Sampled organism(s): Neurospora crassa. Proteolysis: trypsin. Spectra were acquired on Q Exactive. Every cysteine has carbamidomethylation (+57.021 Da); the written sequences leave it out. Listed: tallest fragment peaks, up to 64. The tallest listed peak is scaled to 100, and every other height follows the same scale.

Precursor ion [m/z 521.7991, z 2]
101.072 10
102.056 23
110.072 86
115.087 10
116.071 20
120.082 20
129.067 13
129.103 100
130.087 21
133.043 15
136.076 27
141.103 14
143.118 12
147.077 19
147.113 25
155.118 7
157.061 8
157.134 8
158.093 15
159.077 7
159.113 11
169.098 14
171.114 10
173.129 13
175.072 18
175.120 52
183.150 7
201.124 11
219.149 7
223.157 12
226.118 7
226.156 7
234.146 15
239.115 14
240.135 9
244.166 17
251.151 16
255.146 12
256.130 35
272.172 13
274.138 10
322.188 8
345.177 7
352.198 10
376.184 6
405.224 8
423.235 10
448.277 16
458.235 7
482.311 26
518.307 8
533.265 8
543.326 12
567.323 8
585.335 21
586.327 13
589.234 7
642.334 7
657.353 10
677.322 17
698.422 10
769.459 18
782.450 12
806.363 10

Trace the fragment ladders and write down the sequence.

The precursor has m/z 521.7991 and charge 2+, which gives a neutral mass of 1041.584 Da.

y series, C-terminal end first, starting from the mass of water plus a proton (19.018):
y1 147.113: +128.095 = K
y2 234.146: +87.033 = S
y4 448.277: +214.131 = a gap that may be L/I + T (this step gives no order)
y5 585.335: +137.058 = H
y6 698.422: +113.087 = L/I
y7 769.459: +71.037 = A
MH+ - last y ion: 273.13 = a gap that may be C(+57.02) + L/I (this step gives no order)

Series: b; read from: N-terminus; start: a proton (1.007):
b2 175.072: +174.065 = tentatively S + S
b3 274.138: +99.066 = V
b4 345.177: +71.039 = A

The steps fix [174.065 Da]VALH[214.131 Da]SK, where a mass stands for residues that they leave open. Read L as L or I.

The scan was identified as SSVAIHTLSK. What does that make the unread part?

SS accounts for the 174.065 gap (calc. 174.064).
TL accounts for the 214.131 gap (calc. 214.132).
Its calculated mass is 1041.582 Da, and the precursor gives 1041.584.

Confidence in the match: secure, 99%
Fragment ions:
110.072 imm. H
129.103 y(1)-H2O
130.087 y(1)-NH3
147.077 a(2)
147.113 y(1)
157.061 b(2)-H2O
175.072 b(2)
234.146 y(2)
256.130 b(3)-H2O
274.138 b(3)
322.188 internal AIH
345.177 b(4)
352.198 internal IHT
405.224 b(8)++
423.235 internal AIHT
448.277 y(4)
567.323 y(5)-H2O
585.335 y(5)
698.422 y(6)
769.459 y(7)